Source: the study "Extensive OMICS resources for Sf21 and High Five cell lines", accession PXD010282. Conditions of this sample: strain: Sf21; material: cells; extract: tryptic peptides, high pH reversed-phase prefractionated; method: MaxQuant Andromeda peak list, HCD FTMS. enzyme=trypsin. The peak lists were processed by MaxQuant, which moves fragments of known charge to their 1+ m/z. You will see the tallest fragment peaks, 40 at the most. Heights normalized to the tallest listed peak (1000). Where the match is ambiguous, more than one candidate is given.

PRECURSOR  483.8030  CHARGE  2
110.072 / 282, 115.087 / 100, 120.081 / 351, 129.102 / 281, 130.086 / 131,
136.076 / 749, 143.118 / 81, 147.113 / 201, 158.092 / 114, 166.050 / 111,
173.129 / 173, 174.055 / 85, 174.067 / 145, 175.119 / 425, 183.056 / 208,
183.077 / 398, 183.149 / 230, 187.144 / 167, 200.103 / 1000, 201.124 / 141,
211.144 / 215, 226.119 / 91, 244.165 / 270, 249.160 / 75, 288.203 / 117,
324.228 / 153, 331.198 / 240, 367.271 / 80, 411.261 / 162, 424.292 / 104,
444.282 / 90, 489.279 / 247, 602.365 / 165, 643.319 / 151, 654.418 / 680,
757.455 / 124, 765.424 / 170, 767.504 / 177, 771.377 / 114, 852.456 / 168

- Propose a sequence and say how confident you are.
  AQLPILSPK
Estimated probability: 99%
Lower-ranked matches: nothing close

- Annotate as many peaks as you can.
  129.102 → y1-H2O+
130.086 → y1-NH3+
147.113 → y1+
183.077 → b2-NH3+
200.103 → b2+
244.165 → y2+
324.228 → int. LPI
331.198 → y3+
411.261 → int. PILS
444.282 → y4+
654.418 → y6+
767.504 → y7+

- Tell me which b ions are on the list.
  b2.

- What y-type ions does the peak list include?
  y1, y2, y3, y4, y6 and y7.

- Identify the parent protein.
  SFRICE_015976 (SFRICE_015976, A0A2H1VS33, Spodoptera frugiperda), residues 891 to 899 (shared; other genes: 2).

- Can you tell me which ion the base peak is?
  m/z 200.103 is due to b2+, that is, the first 2 residues (AQ), charge 1+.